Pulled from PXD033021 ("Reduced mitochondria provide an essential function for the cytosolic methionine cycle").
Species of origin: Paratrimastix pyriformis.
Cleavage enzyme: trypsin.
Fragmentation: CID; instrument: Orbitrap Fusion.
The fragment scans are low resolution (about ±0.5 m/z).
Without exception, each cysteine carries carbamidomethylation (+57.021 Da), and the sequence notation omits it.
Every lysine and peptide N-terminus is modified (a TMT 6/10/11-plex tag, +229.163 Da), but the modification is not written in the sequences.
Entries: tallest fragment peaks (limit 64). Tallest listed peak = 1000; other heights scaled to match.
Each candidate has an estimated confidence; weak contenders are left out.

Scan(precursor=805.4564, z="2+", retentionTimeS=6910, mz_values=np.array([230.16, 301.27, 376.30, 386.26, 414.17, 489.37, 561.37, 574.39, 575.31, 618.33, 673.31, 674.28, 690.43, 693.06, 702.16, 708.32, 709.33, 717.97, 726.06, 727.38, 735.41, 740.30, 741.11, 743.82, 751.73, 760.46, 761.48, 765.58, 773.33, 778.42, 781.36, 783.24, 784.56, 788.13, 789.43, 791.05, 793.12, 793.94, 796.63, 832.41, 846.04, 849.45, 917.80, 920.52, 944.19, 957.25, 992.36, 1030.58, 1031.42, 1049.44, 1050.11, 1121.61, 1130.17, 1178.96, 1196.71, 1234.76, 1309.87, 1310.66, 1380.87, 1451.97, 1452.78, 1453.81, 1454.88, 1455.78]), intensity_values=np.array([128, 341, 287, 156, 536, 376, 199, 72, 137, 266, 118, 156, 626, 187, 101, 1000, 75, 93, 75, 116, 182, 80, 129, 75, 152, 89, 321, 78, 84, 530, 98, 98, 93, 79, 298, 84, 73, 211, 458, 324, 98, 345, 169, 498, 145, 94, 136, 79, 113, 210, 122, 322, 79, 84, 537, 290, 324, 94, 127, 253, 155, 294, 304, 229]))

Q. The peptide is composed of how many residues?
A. Peptide length = 10 residues.

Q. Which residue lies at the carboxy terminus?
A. Lysine, K.

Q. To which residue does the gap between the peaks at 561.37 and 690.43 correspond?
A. Between the peaks lies a gap of 129.06, matching glutamate (E), for which the residue mass is 129.04.

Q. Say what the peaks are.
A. 690.43 b4, 1196.71 y8, 414.17 b2, 778.42 y4, 920.52 y6, 796.63 parent-H2O 2+, 489.37 y2, 849.45 y5, 301.27 b1, 832.41 b6, 1309.87 y9, 1121.61 b8, 761.48 b5, 1234.76 b9, 376.30 y1, 618.33 y3, 1049.44 y7, 561.37 b3, 386.26 a2, 760.46 y4-H2O

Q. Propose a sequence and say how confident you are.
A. {"AIFEAACELK": "firm, 99%"}

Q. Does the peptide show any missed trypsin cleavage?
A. No.

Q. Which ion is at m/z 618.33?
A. m/z 618.33 is labelled y3, which refers to the last 3 residues (ELK), charge 1+.